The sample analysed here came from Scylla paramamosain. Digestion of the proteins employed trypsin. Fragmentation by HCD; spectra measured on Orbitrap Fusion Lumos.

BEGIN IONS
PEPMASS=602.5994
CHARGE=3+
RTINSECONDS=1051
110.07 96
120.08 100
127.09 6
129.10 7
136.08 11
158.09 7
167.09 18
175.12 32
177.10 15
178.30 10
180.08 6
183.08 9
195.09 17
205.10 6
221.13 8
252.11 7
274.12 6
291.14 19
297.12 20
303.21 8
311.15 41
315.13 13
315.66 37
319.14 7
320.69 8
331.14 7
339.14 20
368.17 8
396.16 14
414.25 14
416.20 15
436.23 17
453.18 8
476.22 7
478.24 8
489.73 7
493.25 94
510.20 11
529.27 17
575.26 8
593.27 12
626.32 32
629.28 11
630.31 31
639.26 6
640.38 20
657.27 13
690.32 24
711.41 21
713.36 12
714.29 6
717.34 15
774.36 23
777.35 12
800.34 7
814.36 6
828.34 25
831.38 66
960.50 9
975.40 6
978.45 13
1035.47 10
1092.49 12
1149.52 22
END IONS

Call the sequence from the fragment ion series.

For precursor m/z 602.5994 and charge 3+: neutral mass 1804.776 Da.

y-ion ladder, read starting at the C-terminus, from H2O plus a proton (19.018):
y1 175.12: +156.10 = R
y 436.23: +261.11 = tentatively F + N, order unknown
y 493.25: +57.02 = G
y 630.31: +137.06 = H
y 717.34: +87.03 = S
y 774.36: +57.02 = G
y 831.38: +57.02 = G
y 978.45: +147.07 = F
y 1035.47: +57.02 = G
y 1092.49: +57.02 = G
y 1149.52: +57.03 = G
From the last y ion to the whole peptide (MH+): 656.26 = a gap of unknown composition

b fragments, read from the N-terminus, starting with one proton (1.007):
b 339.14: +338.13 = a gap of unknown composition
b 396.16: +57.02 = G
b 453.18: +57.02 = G
b 510.20: +57.02 = G
b 657.27: +147.07 = F
b 714.29: +57.02 = G
b 828.34: +114.05 = maybe N, or G + G
b 975.40: +147.06 = F

These singly charged ions give only part of the sequence: [gap 338.13]GGGFGGGFGGSHG[gap 261.11]R.

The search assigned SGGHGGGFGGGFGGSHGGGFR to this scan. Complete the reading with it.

The gap of 338.13 is SGGH, calculated 338.134.
The gap of 261.11 is GGF, calculated 261.111.
Its calculated mass is 1804.778 Da, and the precursor gives 1804.776.

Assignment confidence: very strong, 99%
Fragment annotation: 120.08: Imm-F; 110.07: Imm-H; 493.25: y5; 831.38: y9; 311.15: a4; 315.66: y6 2+; 175.12: y1; 630.31: y6; 828.34: b11; 774.36: y8; 1149.52: y13; 339.14: b4; 167.09: internal-GH-CO; 195.09: internal-GH; 436.23: y4; 416.20: y9 2+; 177.10: internal-GF-CO; 717.34: y7; 396.16: b5; 657.27: b8; 978.45: y10; 1092.49: y12; 510.20: b7; 629.28: a8; 1035.47: y11; 575.26: y13 2+; 453.18: b6; 368.17: a5; 158.09: y1-NH3; 489.73: y10 2+; 252.11: internal-GGH; 800.34: a11; 476.22: y5-NH3; 319.14: internal-GGGF; 714.29: b9; 205.10: internal-GF; 814.36: y9-NH3; 975.40: b12; 639.26: b8-H2O